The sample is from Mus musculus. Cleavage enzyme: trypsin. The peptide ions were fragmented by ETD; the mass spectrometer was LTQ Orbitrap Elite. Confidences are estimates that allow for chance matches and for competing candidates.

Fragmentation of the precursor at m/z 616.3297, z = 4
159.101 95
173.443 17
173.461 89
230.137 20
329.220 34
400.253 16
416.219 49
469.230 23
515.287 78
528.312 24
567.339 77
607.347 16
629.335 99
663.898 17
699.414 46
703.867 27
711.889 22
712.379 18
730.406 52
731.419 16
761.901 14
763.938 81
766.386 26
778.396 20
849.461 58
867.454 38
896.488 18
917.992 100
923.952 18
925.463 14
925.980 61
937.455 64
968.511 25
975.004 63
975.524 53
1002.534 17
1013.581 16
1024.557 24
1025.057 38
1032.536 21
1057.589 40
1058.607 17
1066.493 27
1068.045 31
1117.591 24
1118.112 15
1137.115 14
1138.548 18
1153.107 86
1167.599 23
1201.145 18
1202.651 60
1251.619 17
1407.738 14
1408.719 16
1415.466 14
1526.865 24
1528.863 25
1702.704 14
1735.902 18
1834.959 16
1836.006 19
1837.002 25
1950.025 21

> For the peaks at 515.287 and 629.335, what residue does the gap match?
Subtraction gives 114.048, which matches the residue mass of asparagine (N) (114.043).

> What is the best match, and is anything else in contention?
LTPAQTTLVDRLAENGHNVWAR - secure, 99%

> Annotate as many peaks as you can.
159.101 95 z1
173.443 17 ?
173.461 89 ?
230.137 20 z2
329.220 34 c3
400.253 16 c4
416.219 49 z3
469.230 23 z8(2+)
515.287 78 z4
528.312 24 c5
567.339 77 ?
607.347 16 c11(2+)
629.335 99 z5
663.898 17 c12(2+)
699.414 46 c13(2+)
703.867 27 z12(2+)
711.889 22 ?
712.379 18 z19(3+)
730.406 52 c7
731.419 16 ?
761.901 14 ?
763.938 81 c14(2+)
766.386 26 z6
778.396 20 z21(3+)
849.461 58 c16(2+)
867.454 38 z15(2+)
896.488 18 ?
917.992 100 c17(2+)
923.952 18 ?
925.463 14 ?
925.980 61 ?
937.455 64 z8
968.511 25 z17(2+)
975.004 63 c18(2+)
975.524 53 ?
1002.534 17 ?
1013.581 16 ?
1024.557 24 c19(2+)
1025.057 38 c19(2+) M+1
1032.536 21 z18(2+)
1057.589 40 c10
1058.607 17 ?
1066.493 27 z9
1068.045 31 z19(2+)
1117.591 24 c20(2+)
1118.112 15 ?
1137.115 14 ?
1138.548 18 z10+H
1153.107 86 c21(2+)
1167.599 23 ?
1201.145 18 ?
1202.651 60 ?
1251.619 17 z11+H
1407.738 14 ?
1408.719 16 ?
1415.466 14 ?
1526.865 24 c14
1528.863 25 ?
1702.704 14 ?
1735.902 18 ?
1834.959 16 c17
1836.006 19 ?
1837.002 25 ?
1950.025 21 ?

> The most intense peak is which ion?
m/z 917.992, ion c17(2+), the first 17 residues (LTPAQTTLVDRLAENGH), charge 2+.

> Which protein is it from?
Ryanodine receptor 1 (Ryr1, E9PZQ0), residues 978 to 999.